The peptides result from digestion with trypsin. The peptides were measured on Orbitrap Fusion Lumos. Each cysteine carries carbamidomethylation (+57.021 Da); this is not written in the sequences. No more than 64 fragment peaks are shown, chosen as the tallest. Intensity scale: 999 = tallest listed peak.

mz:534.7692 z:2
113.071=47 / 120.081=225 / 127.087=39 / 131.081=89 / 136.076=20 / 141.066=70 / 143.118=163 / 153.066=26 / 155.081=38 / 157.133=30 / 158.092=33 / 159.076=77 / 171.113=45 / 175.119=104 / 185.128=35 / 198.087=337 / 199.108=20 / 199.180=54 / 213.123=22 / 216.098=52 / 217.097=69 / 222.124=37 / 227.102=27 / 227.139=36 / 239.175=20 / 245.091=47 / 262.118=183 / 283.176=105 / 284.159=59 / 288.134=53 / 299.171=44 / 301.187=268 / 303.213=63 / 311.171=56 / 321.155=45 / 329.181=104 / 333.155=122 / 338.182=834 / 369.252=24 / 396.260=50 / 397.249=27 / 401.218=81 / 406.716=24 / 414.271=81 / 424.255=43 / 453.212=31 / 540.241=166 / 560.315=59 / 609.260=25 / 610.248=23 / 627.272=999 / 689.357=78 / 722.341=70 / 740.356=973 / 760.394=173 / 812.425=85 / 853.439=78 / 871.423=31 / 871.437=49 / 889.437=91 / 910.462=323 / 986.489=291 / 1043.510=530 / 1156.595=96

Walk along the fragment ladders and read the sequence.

Given a precursor m/z of 534.7692 and a charge of 2+, the neutral mass equals 1067.524 Da.

Take water plus a proton (19.018) as the start and read the y series from the C-terminus:
y1 175.119: +156.101 = R
y2 338.182: +163.063 = Y
y3 453.212: +115.030 = D
y4 540.241: +87.029 = S
y5 627.272: +87.031 = S
y6 740.356: +113.084 = L/I
y7 853.439: +113.083 = L/I
y8 910.462: +57.023 = G
Final y -> MH+: 158.07 = a gap that fits A + S, or G + T (order open)

b ions, from the N-terminus, starting at a proton (1.007):
b2 159.076: +158.069 = a gap that fits A + S, or G + T (order open)
b3 216.098: +57.022 = G
b4 329.181: +113.083 = L/I

Putting the steps together: <gap 158.069>GLLSSDYR. This is not a full sequence. Any L could be I.

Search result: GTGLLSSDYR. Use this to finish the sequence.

GT weighs 158.069, for the gap of 158.069.
The peptide's calculated mass is 1067.525 Da.

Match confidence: firm
Matched peaks:
175.119 y1
338.182 y2
453.212 y3
540.241 y4
627.272 y5
740.356 y6
853.439 y7
910.462 y8
159.076 b2
216.098 b3
329.181 b4
158.092 y1-17
321.155 y2-17
609.260 y5-18
610.248 y5-17
722.341 y6-18
141.066 b2-18
198.087 b3-18
311.171 b4-18
424.255 b5-18
131.081 a2
301.187 a4
143.118 int GL-28
171.113 int GL
136.076 imm. Y
Probably mixed in: FNALIGPEAEQEKR (3+, m/z 534.61): b2 262.118, y2 303.213, b3 333.155, y4 560.315, y5 689.357, y6 760.394, y7 889.437, y8 986.489, y9 1043.510, y10 1156.595